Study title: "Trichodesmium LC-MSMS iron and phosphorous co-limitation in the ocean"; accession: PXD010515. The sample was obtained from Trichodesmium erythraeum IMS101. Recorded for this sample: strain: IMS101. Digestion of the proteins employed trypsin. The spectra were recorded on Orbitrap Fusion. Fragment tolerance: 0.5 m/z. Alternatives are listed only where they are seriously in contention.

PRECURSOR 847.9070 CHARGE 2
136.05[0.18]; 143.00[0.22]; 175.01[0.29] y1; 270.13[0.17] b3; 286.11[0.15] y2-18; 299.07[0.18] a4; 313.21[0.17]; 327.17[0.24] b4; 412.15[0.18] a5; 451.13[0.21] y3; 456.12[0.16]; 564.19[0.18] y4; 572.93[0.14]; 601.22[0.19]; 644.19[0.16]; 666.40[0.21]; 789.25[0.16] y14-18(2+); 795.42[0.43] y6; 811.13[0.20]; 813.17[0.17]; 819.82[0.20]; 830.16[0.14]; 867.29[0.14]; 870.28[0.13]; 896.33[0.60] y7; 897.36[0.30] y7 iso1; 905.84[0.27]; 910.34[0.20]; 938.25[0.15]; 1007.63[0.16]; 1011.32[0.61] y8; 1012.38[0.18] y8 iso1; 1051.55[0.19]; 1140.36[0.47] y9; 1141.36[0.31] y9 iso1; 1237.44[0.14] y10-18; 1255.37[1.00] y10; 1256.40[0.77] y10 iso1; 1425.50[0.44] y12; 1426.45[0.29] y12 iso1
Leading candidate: VGIGIDEDTC(cam)ALFER (99%)
PTMs: carbamidomethylation on C10
Formula: C72H115N19O26S
Calculated monoisotopic mass: 1693.7981 Da
Error: +0.8 ppm
Intensity explained: 68%
Bonds covered: 10 of 14
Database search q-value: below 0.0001
Protein match: Cyanophycinase (Tery_1964, Q113V8)
Location: 208-222
Protein's organism: Trichodesmium erythraeum
Precursor neutral mass: 1693.799 Da
Order not shown by the fragments: V1-I3, C10-A11, F13-E14